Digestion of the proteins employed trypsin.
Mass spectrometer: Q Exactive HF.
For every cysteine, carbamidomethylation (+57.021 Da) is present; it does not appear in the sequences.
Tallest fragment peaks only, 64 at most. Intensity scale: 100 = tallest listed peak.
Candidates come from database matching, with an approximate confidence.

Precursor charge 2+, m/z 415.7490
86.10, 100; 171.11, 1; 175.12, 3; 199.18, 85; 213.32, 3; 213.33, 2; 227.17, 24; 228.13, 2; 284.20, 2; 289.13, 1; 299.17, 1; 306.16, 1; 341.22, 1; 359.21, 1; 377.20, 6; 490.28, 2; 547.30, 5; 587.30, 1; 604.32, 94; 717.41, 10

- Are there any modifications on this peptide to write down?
  Nope.

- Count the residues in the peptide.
  Its length is 8 residues.

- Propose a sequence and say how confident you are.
  LLGGLAMR, 0.99

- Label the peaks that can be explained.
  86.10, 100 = L/I immonium; 171.11, 1 = internal LG; 175.12, 3 = y1; 199.18, 85 = a2; 213.32, 3 = ?; 213.33, 2 = ?; 227.17, 24 = b2; 228.13, 2 = internal LGG; 284.20, 2 = b3; 289.13, 1 = y2-NH3; 299.17, 1 = internal GGLA; 306.16, 1 = y2; 341.22, 1 = b4; 359.21, 1 = y7^2; 377.20, 6 = y3; 490.28, 2 = y4; 547.30, 5 = y5; 587.30, 1 = y6-NH3; 604.32, 94 = y6; 717.41, 10 = y7

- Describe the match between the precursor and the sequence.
  theoretical_mz=415.7495; error=-1.1 ppm.